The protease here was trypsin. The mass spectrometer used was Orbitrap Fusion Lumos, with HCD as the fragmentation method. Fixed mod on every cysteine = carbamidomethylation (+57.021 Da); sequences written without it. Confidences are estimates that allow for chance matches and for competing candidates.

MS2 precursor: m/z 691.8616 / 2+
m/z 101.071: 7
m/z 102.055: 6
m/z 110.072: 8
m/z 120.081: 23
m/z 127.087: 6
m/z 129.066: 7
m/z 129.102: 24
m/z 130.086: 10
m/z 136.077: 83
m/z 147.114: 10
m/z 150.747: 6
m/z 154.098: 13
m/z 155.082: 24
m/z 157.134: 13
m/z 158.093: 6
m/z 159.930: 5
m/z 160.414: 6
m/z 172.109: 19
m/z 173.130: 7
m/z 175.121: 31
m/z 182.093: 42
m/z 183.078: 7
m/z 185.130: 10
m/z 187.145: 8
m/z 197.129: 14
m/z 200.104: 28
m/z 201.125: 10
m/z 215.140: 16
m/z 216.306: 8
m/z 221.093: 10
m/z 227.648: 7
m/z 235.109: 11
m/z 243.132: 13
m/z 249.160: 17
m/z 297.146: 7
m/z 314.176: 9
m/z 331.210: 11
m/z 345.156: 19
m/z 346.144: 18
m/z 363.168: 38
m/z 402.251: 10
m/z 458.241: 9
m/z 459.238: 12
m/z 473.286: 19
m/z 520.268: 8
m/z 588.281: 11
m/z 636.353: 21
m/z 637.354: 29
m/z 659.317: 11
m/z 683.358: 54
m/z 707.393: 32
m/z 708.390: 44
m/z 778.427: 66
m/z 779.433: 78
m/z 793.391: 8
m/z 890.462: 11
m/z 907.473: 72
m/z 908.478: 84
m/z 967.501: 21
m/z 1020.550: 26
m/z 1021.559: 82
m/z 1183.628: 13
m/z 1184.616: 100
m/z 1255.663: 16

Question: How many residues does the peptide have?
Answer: The peptide has 13 residues.

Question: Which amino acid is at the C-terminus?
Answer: R (arginine).

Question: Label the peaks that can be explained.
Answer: 101.071 = a(1) | 102.055 = Imm-E | 129.066 = int(AG) | 136.077 = Imm-Y | 158.093 = y(1)-17 | 172.109 = a(2) | 175.121 = y(1) | 182.093 = b(2)-18 | 183.078 = b(2)-17 | 200.104 = b(2) | 235.109 = int(AY) | 314.176 = int(LEA) | 331.210 = y(3) | 345.156 = b(3)-18 | 346.144 = b(3)-17 | 363.168 = b(3) | 402.251 = y(4) | 458.241 = b(4)-18 | 473.286 = y(5) | 588.281 = b(5)-17 | 636.353 = y(6) | 659.317 = b(6)-17 | 683.358 = precursor-17(2+) | 707.393 = y(7) | 778.427 = y(8) | 890.462 = y(9)-17 | 907.473 = y(9) | 908.478 = y(9) iso1 | 1020.550 = y(10) | 1183.628 = y(11)

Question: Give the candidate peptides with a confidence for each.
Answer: QAYLEAAYAAGVR, 0.99

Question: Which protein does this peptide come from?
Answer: Uridine phosphorylase 1 (UPP1, Q16831), residues 233 to 245.

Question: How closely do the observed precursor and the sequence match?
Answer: By calculation the m/z is 691.8568, which means an error of +7.0 ppm.

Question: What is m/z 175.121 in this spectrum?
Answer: m/z 175.121 is labelled y(1), which refers to the last residue (R), charge 1+.

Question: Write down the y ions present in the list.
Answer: y1, y3, y4, y5, y6, y7, y8, y9, y10 and y11.